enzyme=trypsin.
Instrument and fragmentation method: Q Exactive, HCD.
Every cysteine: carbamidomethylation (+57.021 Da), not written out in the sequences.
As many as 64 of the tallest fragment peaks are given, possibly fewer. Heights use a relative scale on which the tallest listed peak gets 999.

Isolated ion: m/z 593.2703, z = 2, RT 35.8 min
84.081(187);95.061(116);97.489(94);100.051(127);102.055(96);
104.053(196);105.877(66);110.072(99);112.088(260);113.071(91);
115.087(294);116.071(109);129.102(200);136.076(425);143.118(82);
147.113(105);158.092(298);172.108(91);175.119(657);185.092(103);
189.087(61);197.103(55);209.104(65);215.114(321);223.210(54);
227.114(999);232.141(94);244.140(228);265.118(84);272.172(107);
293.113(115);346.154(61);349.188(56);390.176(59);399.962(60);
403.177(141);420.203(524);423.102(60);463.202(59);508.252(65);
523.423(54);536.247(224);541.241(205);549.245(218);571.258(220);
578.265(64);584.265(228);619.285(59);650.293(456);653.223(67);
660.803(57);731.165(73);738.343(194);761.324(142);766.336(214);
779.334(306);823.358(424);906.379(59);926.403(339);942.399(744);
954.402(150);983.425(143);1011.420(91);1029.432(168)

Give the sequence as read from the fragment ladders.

A neutral mass of 1184.526 Da follows from the precursor at m/z 593.2703 with charge 2+.

Reading from the C-terminal end, the y series starts at water plus a proton (19.018):
y1 175.119: +156.101 = R
y2 232.141: +57.022 = G
y4 420.203: +188.062 = maybe G + M, or S + T; order not shown
y5 549.245: +129.042 = E
y6 650.293: +101.048 = T
y7 779.334: +129.041 = E
y8 942.399: +163.065 = Y
From the final y ion to the full peptide (MH+): 243.13 = maybe D + K, or R + S; order not shown

b-ion series, N-terminus onward, starting at 1.007 (a proton):
b2 244.140: +243.133 = maybe D + K, or R + S; order not shown
b4 536.247: +292.107 = maybe E + Y; order not shown
b6 766.336: +230.089 = maybe E + T, or M + V; order not shown
b7 823.358: +57.022 = G
b8 954.402: +131.044 = M
b9 1011.420: +57.018 = G
Delta mass, final b ion to full peptide (MH+ minus water): 156.10 = R

So far the sequence reads [gap 243.133]YETEGMGR, with masses in place of the unread parts.

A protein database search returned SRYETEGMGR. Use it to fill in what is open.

243.133 Da is SR, whose residues add up to 243.133.
Peptide mass: 1184.524 Da (calculated).

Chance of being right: 0.99
Annotated peaks: 175.119 y1, 232.141 y2, 420.203 y4, 549.245 y5, 650.293 y6, 779.334 y7, 390.176 y7^2+, 942.399 y8, 244.140 b2, 536.247 b4, 766.336 b6, 823.358 b7, 954.402 b8, 1011.420 b9, 158.092 y1-NH3, 215.114 y2-NH3, 346.154 y3-NH3, 403.177 y4-NH3, 761.324 y7-H2O, 541.241 y9-NH3^2+, 227.114 b2-NH3, 619.285 b5-H2O, 508.252 a4, 738.343 a6, 926.403 a8, 983.425 a9, 584.265 precursor-H2O^2+, 265.118 internal YE-CO, 293.113 internal YE, 102.055 immonium E, 104.053 immonium M, 112.088 immonium R-NH3, 136.076 immonium Y